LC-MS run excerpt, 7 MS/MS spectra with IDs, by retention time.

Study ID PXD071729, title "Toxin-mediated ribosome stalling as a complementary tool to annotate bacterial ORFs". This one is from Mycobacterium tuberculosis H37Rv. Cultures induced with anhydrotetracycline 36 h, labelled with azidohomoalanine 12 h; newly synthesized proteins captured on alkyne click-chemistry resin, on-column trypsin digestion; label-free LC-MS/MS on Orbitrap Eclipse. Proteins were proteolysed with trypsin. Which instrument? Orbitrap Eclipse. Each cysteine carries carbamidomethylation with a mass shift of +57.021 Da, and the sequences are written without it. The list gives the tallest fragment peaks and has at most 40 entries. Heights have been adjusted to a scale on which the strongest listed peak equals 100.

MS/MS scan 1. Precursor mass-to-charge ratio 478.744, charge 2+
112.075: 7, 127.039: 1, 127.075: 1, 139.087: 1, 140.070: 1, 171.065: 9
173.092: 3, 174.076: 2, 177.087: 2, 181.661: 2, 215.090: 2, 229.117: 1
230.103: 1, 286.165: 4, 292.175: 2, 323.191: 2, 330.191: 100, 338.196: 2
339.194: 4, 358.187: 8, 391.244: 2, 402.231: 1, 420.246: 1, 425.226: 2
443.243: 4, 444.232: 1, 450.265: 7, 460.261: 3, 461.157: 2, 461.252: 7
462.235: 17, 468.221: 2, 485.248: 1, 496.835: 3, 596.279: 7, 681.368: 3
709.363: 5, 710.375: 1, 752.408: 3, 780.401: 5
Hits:
#1 [-17.0265]-QRAEQLAAS [probable, 90%]
Explained intensity: 12%
Backbone bonds with an ion: 4 of 8
From protein: Conserved protein TB18.5 (TB18.5, L7N657)
Position in protein: 153-161
Organism: Mycobacterium tuberculosis
Stretches of unproven order: Q1-E4, A8-S9
What each peak is:
112.075: 7 (unknown), 127.039: 1 (unknown), 127.075: 1 (unknown), 139.087: 1 (unknown), 140.070: 1 (unknown), 171.065: 9 (unknown)
173.092: 3 (unknown), 174.076: 2 (unknown), 177.087: 2 (y2), 181.661: 2 (unknown), 215.090: 2 (unknown), 229.117: 1 (unknown)
230.103: 1 (unknown), 286.165: 4 (unknown), 292.175: 2 (unknown), 323.191: 2 (unknown), 330.191: 100 (unknown), 338.196: 2 (unknown)
339.194: 4 (unknown), 358.187: 8 (unknown), 391.244: 2 (unknown), 402.231: 1 (unknown), 420.246: 1 (unknown), 425.226: 2 (unknown)
443.243: 4 (unknown), 444.232: 1 (unknown), 450.265: 7 (unknown), 460.261: 3 (unknown), 461.157: 2 (unknown), 461.252: 7 (unknown)
462.235: 17 (unknown), 468.221: 2 (b4), 485.248: 1 (unknown), 496.835: 3 (unknown), 596.279: 7 (b5), 681.368: 3 (a6)
709.363: 5 (b6), 710.375: 1 (unknown), 752.408: 3 (a7), 780.401: 5 (b7)

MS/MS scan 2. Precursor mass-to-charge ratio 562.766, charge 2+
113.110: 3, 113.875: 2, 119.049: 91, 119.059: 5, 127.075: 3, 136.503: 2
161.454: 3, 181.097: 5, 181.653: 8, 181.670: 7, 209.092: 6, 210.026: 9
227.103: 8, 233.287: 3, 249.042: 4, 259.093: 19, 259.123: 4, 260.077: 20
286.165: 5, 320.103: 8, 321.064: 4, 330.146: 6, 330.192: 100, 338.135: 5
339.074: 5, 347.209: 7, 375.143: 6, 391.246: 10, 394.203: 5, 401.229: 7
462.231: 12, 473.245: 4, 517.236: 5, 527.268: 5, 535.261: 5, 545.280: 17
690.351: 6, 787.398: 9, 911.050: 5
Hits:
#1 [-17.0265]-QPEPEVDTAR [probable, 90%]
Explained intensity: 13%
Backbone bonds with an ion: 5 of 9
From protein: Probable conserved integral membrane protein (Rv0308, O07235)
Position in protein: 229-238
Organism: Mycobacterium tuberculosis
Stretches of unproven order: Q1-P2, E5-V6, T8-R10
What each peak is:
113.110: 3 (unknown), 113.875: 2 (unknown), 119.049: 91 (unknown), 119.059: 5 (unknown), 127.075: 3 (unknown), 136.503: 2 (unknown)
161.454: 3 (unknown), 181.097: 5 (a2), 181.653: 8 (unknown), 181.670: 7 (unknown), 209.092: 6 (b2), 210.026: 9 (unknown)
227.103: 8 (unknown), 233.287: 3 (unknown), 249.042: 4 (unknown), 259.093: 19 (unknown), 259.123: 4 (unknown), 260.077: 20 (unknown)
286.165: 5 (unknown), 320.103: 8 (unknown), 321.064: 4 (unknown), 330.146: 6 (unknown), 330.192: 100 (unknown), 338.135: 5 (b3)
339.074: 5 (unknown), 347.209: 7 (y3), 375.143: 6 (unknown), 391.246: 10 (unknown), 394.203: 5 (y7++), 401.229: 7 (unknown)
462.231: 12 (y4), 473.245: 4 (unknown), 517.236: 5 (unknown), 527.268: 5 (unknown), 535.261: 5 (unknown), 545.280: 17 (unknown)
690.351: 6 (y6), 787.398: 9 (y7), 911.050: 5 (unknown)

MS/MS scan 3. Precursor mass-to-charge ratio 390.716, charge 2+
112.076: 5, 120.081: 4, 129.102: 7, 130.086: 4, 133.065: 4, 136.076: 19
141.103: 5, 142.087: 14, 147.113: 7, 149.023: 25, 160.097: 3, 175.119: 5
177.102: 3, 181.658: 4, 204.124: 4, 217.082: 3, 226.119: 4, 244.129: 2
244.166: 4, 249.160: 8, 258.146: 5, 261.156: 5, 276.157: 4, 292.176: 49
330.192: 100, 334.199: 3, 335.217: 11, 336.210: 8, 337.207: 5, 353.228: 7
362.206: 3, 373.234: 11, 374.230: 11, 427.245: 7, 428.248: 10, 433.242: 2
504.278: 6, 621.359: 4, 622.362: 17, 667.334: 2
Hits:
#1 LYAATNK [probable, 90%]
Explained intensity: 16%
Backbone bonds with an ion: 5 of 6
From protein: Probable transcriptional regulatory protein (Probably TetR-family) (Rv3295, P96900)
Position in protein: 71-77
Organism: Mycobacterium tuberculosis
Stretches of unproven order: L1-Y2
What each peak is:
112.076: 5 (unknown), 120.081: 4 (unknown), 129.102: 7 (y1-H2O), 130.086: 4 (y1-NH3), 133.065: 4 (unknown), 136.076: 19 (Y immonium)
141.103: 5 (unknown), 142.087: 14 (unknown), 147.113: 7 (y1), 149.023: 25 (unknown), 160.097: 3 (unknown), 175.119: 5 (unknown)
177.102: 3 (unknown), 181.658: 4 (unknown), 204.124: 4 (unknown), 217.082: 3 (unknown), 226.119: 4 (unknown), 244.129: 2 (y2-NH3)
244.166: 4 (unknown), 249.160: 8 (a2), 258.146: 5 (unknown), 261.156: 5 (y2), 276.157: 4 (unknown), 292.176: 49 (unknown)
330.192: 100 (unknown), 334.199: 3 (unknown), 335.217: 11 (unknown), 336.210: 8 (unknown), 337.207: 5 (unknown), 353.228: 7 (unknown)
362.206: 3 (y3), 373.234: 11 (unknown), 374.230: 11 (unknown), 427.245: 7 (unknown), 428.248: 10 (unknown), 433.242: 2 (y4)
504.278: 6 (y5), 621.359: 4 (unknown), 622.362: 17 (unknown), 667.334: 2 (unknown)

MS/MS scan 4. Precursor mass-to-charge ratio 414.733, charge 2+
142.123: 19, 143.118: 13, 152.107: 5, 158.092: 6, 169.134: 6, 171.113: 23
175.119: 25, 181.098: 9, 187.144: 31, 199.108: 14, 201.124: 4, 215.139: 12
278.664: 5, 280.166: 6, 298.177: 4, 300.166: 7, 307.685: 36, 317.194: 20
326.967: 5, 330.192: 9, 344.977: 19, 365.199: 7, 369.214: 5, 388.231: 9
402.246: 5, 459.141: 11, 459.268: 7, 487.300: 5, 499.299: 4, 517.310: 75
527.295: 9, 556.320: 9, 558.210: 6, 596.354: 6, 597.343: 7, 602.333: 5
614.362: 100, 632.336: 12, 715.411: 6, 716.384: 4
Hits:
#1 VPGSVVDR [probable, 85%]
Explained intensity: 10%
Backbone bonds with an ion: 3 of 7
From protein: Uncharacterized oxidoreductase Rv2900c (Rv2900c, P9WJP9)
Position in protein: 324-331
Organism: Mycobacterium tuberculosis
Stretches of unproven order: G3-D7
What each peak is:
142.123: 19 (unknown), 143.118: 13 (unknown), 152.107: 5 (unknown), 158.092: 6 (y1-NH3), 169.134: 6 (a2), 171.113: 23 (unknown)
175.119: 25 (y1), 181.098: 9 (unknown), 187.144: 31 (unknown), 199.108: 14 (unknown), 201.124: 4 (unknown), 215.139: 12 (unknown)
278.664: 5 (unknown), 280.166: 6 (unknown), 298.177: 4 (unknown), 300.166: 7 (unknown), 307.685: 36 (unknown), 317.194: 20 (unknown)
326.967: 5 (unknown), 330.192: 9 (unknown), 344.977: 19 (unknown), 365.199: 7 (y7++), 369.214: 5 (unknown), 388.231: 9 (unknown)
402.246: 5 (unknown), 459.141: 11 (unknown), 459.268: 7 (unknown), 487.300: 5 (unknown), 499.299: 4 (unknown), 517.310: 75 (unknown)
527.295: 9 (unknown), 556.320: 9 (unknown), 558.210: 6 (unknown), 596.354: 6 (unknown), 597.343: 7 (unknown), 602.333: 5 (unknown)
614.362: 100 (unknown), 632.336: 12 (y6), 715.411: 6 (unknown), 716.384: 4 (unknown)
Probable co-eluting peptide: GITPAAAAR (2+, m/z 414.24): b2 171.113, y3 317.194, b4 369.214, y4 388.231, y5 459.268, y6 556.320

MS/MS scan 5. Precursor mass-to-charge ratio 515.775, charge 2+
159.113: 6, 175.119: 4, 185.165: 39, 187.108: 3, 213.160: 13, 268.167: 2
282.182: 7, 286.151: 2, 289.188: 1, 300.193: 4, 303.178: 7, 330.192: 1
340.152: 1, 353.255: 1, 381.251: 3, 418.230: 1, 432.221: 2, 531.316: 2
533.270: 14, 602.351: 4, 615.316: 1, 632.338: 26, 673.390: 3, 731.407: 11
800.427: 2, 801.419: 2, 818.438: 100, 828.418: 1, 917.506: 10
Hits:
#1 EDLAAIEAAK [probable, 90%]
Explained intensity: 5%
Backbone bonds with an ion: 5 of 9
From protein: Probable conserved Mce associated membrane protein (Rv0175, O07419)
Position in protein: 90-99
Organism: Mycobacterium tuberculosis
Stretches of unproven order: E1-L3, A8-K10
What each peak is:
159.113: 6 (unknown), 175.119: 4 (unknown), 185.165: 39 (unknown), 187.108: 3 (unknown), 213.160: 13 (unknown), 268.167: 2 (unknown)
282.182: 7 (unknown), 286.151: 2 (unknown), 289.188: 1 (y3), 300.193: 4 (unknown), 303.178: 7 (unknown), 330.192: 1 (unknown)
340.152: 1 (b3-H2O), 353.255: 1 (unknown), 381.251: 3 (unknown), 418.230: 1 (y4), 432.221: 2 (unknown), 531.316: 2 (y5)
533.270: 14 (unknown), 602.351: 4 (y6), 615.316: 1 (unknown), 632.338: 26 (unknown), 673.390: 3 (y7), 731.407: 11 (unknown)
800.427: 2 (unknown), 801.419: 2 (unknown), 818.438: 100 (unknown), 828.418: 1 (unknown), 917.506: 10 (unknown)
Probable co-eluting peptide: IVSVVTEQR (2+, m/z 515.80): y1 175.119, b2 213.160, b3 300.193, y2 303.178, y3 432.221, y4 533.270, y5 632.338, y6 731.407, y7 818.438, y8 917.506

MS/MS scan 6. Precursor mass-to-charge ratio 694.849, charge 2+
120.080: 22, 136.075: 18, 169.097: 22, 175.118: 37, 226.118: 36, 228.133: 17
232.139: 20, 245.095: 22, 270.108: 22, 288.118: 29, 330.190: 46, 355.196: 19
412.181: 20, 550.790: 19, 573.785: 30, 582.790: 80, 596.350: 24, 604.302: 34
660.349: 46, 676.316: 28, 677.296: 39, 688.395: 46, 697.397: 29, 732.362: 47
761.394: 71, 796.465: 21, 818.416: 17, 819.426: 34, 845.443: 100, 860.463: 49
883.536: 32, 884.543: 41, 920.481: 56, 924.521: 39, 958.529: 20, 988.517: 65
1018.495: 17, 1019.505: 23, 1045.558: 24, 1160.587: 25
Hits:
#1 [-17.0265]-QLPM[+15.9949]TMLETIGR [secure, 99%]
Explained intensity: 21%
Backbone bonds with an ion: 5 of 11
From protein: Conserved protein (Rv1871c, P95144)
Position in protein: 26-37
Organism: Mycobacterium tuberculosis
Stretches of unproven order: Q1-L2, P3-M4, T5-M6, L7-I10
What each peak is:
120.080: 22 (unknown), 136.075: 18 (unknown), 169.097: 22 (unknown), 175.118: 37 (y1), 226.118: 36 (unknown), 228.133: 17 (unknown)
232.139: 20 (y2), 245.095: 22 (unknown), 270.108: 22 (unknown), 288.118: 29 (unknown), 330.190: 46 (unknown), 355.196: 19 (unknown)
412.181: 20 (unknown), 550.790: 19 (y10-CH4SO++), 573.785: 30 (y10-H2O++), 582.790: 80 (y10++), 596.350: 24 (unknown), 604.302: 34 (unknown)
660.349: 46 (unknown), 676.316: 28 (unknown), 677.296: 39 (unknown), 688.395: 46 (y6), 697.397: 29 (unknown), 732.362: 47 (unknown)
761.394: 71 (unknown), 796.465: 21 (unknown), 818.416: 17 (unknown), 819.426: 34 (unknown), 845.443: 100 (unknown), 860.463: 49 (unknown)
883.536: 32 (unknown), 884.543: 41 (unknown), 920.481: 56 (y8), 924.521: 39 (unknown), 958.529: 20 (unknown), 988.517: 65 (unknown)
1018.495: 17 (unknown), 1019.505: 23 (unknown), 1045.558: 24 (unknown), 1160.587: 25 (unknown)
Probable co-eluting peptide: ADTIQVTPQM[+15.9949]LR (2+, m/z 694.86): b3 288.118, y5 660.349, y6 761.394, y7 860.463, y8 988.517

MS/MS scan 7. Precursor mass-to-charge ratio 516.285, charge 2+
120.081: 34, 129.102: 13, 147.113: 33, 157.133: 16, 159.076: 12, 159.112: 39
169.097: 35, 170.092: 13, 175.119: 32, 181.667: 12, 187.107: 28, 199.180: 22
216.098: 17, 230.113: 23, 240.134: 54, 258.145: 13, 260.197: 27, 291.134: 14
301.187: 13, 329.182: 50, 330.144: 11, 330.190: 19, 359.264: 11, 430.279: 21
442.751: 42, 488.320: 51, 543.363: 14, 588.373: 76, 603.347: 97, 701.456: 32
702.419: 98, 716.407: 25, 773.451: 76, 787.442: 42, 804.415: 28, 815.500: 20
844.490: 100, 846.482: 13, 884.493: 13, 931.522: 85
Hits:
#1 FPANTNLVR [probable, 90%]
Explained intensity: 14%
Backbone bonds with an ion: 4 of 8
From protein: Long-chain-fatty-acid--AMP ligase FadD32 (fadD32, O53580)
Position in protein: 23-31
Organism: Mycobacterium tuberculosis
Stretches of unproven order: N4-V8
What each peak is:
120.081: 34 (F immonium), 129.102: 13 (unknown), 147.113: 33 (unknown), 157.133: 16 (unknown), 159.076: 12 (unknown), 159.112: 39 (unknown)
169.097: 35 (unknown), 170.092: 13 (unknown), 175.119: 32 (y1), 181.667: 12 (unknown), 187.107: 28 (unknown), 199.180: 22 (unknown)
216.098: 17 (unknown), 230.113: 23 (unknown), 240.134: 54 (unknown), 258.145: 13 (unknown), 260.197: 27 (unknown), 291.134: 14 (unknown)
301.187: 13 (unknown), 329.182: 50 (unknown), 330.144: 11 (unknown), 330.190: 19 (unknown), 359.264: 11 (unknown), 430.279: 21 (unknown)
442.751: 42 (y8++), 488.320: 51 (unknown), 543.363: 14 (unknown), 588.373: 76 (unknown), 603.347: 97 (unknown), 701.456: 32 (unknown)
702.419: 98 (unknown), 716.407: 25 (y6), 773.451: 76 (unknown), 787.442: 42 (y7), 804.415: 28 (unknown), 815.500: 20 (unknown)
844.490: 100 (unknown), 846.482: 13 (unknown), 884.493: 13 (y8), 931.522: 85 (unknown)